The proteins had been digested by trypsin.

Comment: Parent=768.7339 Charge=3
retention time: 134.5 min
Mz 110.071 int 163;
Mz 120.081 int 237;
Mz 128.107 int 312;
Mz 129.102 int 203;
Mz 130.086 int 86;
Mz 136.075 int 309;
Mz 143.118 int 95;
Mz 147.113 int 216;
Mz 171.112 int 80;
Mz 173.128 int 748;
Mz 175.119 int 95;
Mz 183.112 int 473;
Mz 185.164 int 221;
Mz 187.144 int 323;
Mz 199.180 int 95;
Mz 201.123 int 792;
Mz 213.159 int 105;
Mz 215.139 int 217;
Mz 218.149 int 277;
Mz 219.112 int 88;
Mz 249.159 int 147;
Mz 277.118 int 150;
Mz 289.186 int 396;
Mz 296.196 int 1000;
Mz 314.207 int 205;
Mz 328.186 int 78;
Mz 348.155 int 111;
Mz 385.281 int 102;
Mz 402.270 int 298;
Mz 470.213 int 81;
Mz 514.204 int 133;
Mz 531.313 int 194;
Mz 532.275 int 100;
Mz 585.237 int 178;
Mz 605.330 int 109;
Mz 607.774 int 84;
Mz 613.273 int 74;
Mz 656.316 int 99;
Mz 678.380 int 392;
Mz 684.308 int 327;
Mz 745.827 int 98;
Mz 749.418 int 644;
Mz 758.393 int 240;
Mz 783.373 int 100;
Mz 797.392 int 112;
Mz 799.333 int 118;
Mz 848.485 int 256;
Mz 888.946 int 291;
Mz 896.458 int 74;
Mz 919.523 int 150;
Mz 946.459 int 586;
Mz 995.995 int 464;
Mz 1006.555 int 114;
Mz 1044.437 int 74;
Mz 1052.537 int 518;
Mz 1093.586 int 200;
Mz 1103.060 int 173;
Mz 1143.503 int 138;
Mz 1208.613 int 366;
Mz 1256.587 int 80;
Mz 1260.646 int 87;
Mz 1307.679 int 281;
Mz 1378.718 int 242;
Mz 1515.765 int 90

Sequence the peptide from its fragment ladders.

Precursor m/z 768.7339 at 3+ works out to 2303.180 Da neutral mass.

For the y series, read from the C-terminus and start from water plus a proton (19.018):
y1 147.113: +128.095 = K
y2 218.149: +71.036 = A
y3 289.186: +71.037 = A
y4 402.270: +113.084 = L/I
y5 531.313: +129.043 = E
y6 678.380: +147.067 = F
y7 749.418: +71.038 = A
y8 848.485: +99.067 = V
y9 919.523: +71.038 = A
y10 1006.555: +87.032 = S
y11 1093.586: +87.031 = S
y12 1208.613: +115.027 = D
y13 1307.679: +99.066 = V
y14 1378.718: +71.039 = A
y15 1515.765: +137.047 = H
From the last y ion to the whole peptide (MH+): 788.42 = an open gap

b series, read from the N-terminus, beginning at a proton (1.007):
b2 201.123: +200.116 = possibly L/I + S, or T + V
b3 314.207: +113.084 = L/I

b 314.207 plus y 1515.765 differs from the neutral mass plus two protons by 475.22 = an open gap

Putting the steps together: <200.116>L<475.22>HAVDSSAVAFELAAK. This is not a full sequence. Leu and Ile weigh the same, so both are written L.

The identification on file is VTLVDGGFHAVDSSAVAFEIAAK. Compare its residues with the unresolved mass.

200.116: VT, 200.116 by calculation
475.22: VDGGF, 475.207 by calculation
Peptide mass: 2303.180 Da (calculated).

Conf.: 0.99
Ion assignments: y1+ = 147.113, y2+ = 218.149, y3+ = 289.186, y4+ = 402.270, y5+ = 531.313, y6+ = 678.380, y7+ = 749.418, y8+ = 848.485, y9+ = 919.523, y10+ = 1006.555, y11+ = 1093.586, y12+ = 1208.613, y13+ = 1307.679, y14+ = 1378.718, y15+ = 1515.765, y15++ = 758.393, y18++ = 888.946, y19++ = 946.459, y20++ = 995.995, y21++ = 1052.537, y22++ = 1103.060, b2+ = 201.123, b3+ = 314.207, y1-H2O+ = 129.102, y1-NH3+ = 130.086, b2-H2O+ = 183.112, b3-H2O+ = 296.196, a2+ = 173.128, internal AV-CO = 143.118, internal AV = 171.112, internal LV-CO = 185.164, internal TL-CO = 187.144, internal LV = 213.159, internal TL = 215.139, internal AF = 219.112, internal FE = 277.118, internal LVD = 328.186, internal AFE = 348.155, imm. H = 110.071, imm. F = 120.081